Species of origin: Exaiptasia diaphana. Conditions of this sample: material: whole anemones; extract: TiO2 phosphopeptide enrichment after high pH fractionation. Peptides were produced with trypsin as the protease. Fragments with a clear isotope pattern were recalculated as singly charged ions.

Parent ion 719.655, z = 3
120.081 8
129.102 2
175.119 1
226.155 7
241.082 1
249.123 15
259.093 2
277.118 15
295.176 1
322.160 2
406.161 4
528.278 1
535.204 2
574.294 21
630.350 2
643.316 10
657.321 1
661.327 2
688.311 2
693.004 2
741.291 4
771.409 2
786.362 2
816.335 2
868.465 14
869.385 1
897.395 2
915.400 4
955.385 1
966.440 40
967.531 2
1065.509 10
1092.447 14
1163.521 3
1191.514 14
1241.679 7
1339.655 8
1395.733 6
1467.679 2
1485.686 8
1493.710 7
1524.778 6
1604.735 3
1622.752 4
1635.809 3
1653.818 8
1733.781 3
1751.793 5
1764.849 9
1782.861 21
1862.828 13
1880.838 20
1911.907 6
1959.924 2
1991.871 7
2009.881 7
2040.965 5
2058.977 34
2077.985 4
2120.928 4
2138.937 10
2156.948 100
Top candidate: FEEEEGKQDVPKS[Phospho]PTSNR, probability 98%
Mods: phosphorylation on S13
Calculated monoisotopic mass: 2155.9423 Da
Matched intensity: 79%
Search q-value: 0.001
Protein match: Uncharacterized protein (A0A913XLF3)
Taxon: Exaiptasia diaphana
Observed mass: 2155.943 Da
Order not fixed by the main ion series: G6-D9, P14-N17
Matched peaks:
m/z 175.119: y1
m/z 574.294: y5
m/z 741.291: y6
m/z 869.385: y7
m/z 966.440: y8
m/z 1065.509: y9
m/z 1493.710: y13
m/z 1622.752: y14
m/z 1751.793: y15
m/z 1880.838: y16
m/z 2009.881: y17
m/z 277.118: b2
m/z 406.161: b3
m/z 535.204: b4
m/z 1092.447: b9
m/z 1191.514: b10
m/z 643.316: y6-H3PO4
m/z 322.160: y6-H3PO4^2
m/z 771.409: y7-H3PO4
m/z 868.465: y8-H3PO4
m/z 967.531: y9-H3PO4
m/z 1395.733: y13-H3PO4
m/z 1524.778: y14-H3PO4
m/z 1604.735: y14-H2O
m/z 1653.818: y15-H3PO4
m/z 1733.781: y15-H2O
m/z 1782.861: y16-H3PO4
m/z 1862.828: y16-H2O
m/z 1911.907: y17-H3PO4
m/z 1991.871: y17-H2O
m/z 1485.686: b13-H3PO4
m/z 249.123: a2
m/z 1163.521: a10
m/z 2156.948: p
m/z 226.155: int. PK
m/z 241.082: int. EE-H2O
m/z 259.093: int. EE
m/z 120.081: immonium F